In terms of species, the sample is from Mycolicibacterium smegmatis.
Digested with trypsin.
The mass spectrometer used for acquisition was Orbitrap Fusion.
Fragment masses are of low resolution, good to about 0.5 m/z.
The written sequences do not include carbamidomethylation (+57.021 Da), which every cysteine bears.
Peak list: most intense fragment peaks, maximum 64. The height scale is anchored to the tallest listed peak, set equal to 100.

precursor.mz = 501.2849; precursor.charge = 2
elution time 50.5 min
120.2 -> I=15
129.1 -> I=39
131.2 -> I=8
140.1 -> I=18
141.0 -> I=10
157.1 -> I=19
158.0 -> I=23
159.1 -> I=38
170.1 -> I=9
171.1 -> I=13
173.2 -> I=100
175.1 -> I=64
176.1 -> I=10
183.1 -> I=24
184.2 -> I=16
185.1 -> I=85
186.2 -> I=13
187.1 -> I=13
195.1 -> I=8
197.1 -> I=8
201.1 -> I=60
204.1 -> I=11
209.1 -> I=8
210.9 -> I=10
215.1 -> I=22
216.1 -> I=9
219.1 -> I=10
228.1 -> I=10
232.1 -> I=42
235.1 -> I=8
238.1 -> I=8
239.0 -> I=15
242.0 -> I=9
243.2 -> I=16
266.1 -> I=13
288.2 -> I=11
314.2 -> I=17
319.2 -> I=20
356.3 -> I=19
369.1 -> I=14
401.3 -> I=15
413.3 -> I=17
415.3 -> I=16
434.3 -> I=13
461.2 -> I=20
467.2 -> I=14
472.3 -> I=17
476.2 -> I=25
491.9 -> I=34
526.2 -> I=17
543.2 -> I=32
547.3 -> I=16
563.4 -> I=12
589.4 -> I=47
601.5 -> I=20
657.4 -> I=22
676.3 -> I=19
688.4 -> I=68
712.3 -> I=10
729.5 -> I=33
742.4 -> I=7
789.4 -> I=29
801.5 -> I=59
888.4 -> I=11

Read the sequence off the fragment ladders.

Precursor record: m/z 501.2849 | charge 2+ | neutral mass 1000.555 Da.

Start at 19.018 (water plus a proton) and follow the y series from the C-terminus:
y1 175.1: +156.1 = R
y3 401.3: +226.2 = a gap that fits E + P, or L/I + L/I (order open)
y 801.5: +400.2 = an open gap
y 888.4: +86.9 = S
Remaining mass between the last y ion and MH+: 113.2 = L/I

b-ion ladder, read starting at the N-terminus, from a single proton (1.007):
b2 201.1: +200.1 = a gap that fits A + E, or L/I + S, or T + V (order open)
b4 415.3: +214.2 = a gap that fits D + V, or L/I + T (order open)
b5 472.3: +57.0 = G
b6 601.5: +129.2 = E
The gap from the last b ion to the whole peptide (MH+, less water) is 382.1, which corresponds to an open gap

These singly charged ions give only part of the sequence: LS(214.2 Da)GE(226.2 Da)R. Leu and Ile weigh the same, so both are written L.

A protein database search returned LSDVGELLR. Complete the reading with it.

214.2 = DV (calculated 214.095)
226.2 = LL (calculated 226.168)
Its calculated mass is 1000.555 Da, and the precursor gives 1000.555.

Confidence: firm
What each peak is: 157.1 is y1-H2O+; 173.2 is a2+; 175.1 is y1+; 183.1 is b2-H2O+; 201.1 is b2+; 288.2 is y2+ or a3+; 401.3 is y3+; 415.3 is b4+; 472.3 is b5+; 491.9 is p-H2O++; 601.5 is b6+; 801.5 is y7+; 888.4 is y8+